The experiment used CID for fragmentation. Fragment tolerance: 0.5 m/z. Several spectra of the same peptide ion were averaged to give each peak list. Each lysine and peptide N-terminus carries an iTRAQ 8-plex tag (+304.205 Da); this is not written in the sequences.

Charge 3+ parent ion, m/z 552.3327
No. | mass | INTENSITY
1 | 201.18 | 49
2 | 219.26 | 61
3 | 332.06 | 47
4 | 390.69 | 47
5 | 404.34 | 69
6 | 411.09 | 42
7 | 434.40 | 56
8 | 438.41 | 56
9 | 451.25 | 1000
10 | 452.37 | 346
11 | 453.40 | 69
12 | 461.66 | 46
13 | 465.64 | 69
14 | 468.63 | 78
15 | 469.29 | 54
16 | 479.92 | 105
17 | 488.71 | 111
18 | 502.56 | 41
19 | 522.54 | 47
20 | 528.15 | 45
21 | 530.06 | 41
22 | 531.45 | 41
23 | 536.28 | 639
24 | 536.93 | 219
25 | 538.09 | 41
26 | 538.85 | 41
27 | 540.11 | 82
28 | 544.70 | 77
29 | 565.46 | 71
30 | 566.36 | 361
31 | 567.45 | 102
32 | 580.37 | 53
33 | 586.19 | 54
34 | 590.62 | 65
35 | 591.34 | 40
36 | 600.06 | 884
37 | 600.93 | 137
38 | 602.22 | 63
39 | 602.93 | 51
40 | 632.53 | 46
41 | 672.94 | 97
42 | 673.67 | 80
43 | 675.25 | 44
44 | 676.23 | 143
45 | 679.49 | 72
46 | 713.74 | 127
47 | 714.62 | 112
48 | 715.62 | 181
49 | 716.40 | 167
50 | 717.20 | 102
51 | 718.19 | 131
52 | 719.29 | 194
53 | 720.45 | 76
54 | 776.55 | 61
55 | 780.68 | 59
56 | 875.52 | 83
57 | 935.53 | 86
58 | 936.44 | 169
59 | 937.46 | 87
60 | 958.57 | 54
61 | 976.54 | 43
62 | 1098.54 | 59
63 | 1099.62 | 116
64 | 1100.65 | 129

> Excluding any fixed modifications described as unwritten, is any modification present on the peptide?
No reportable modification.

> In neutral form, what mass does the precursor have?
(m/z − 1.00728) × 3 = 1653.976 Da.

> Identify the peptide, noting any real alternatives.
{"VDISGVTLDK": 0.99}

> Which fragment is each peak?
y1: 451.25
y2: 566.36
y3: 679.49
y4^2: 390.69
y6: 936.44
y6^2: 468.63
b1: 404.34
b3: 632.53
b4: 719.29
b5: 776.55
b6: 875.52
b6^2: 438.41
b7: 976.54
b7^2: 488.71
b9^2: 602.93
b7-18: 958.57
b7-18^2: 479.92
b8-18^2: 536.28
y1+i: 452.37
y2+i: 567.45
b4+i: 720.45
y6+i: 937.46

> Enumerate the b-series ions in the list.
b1, b3, b4, b5, b6, b7 and b9.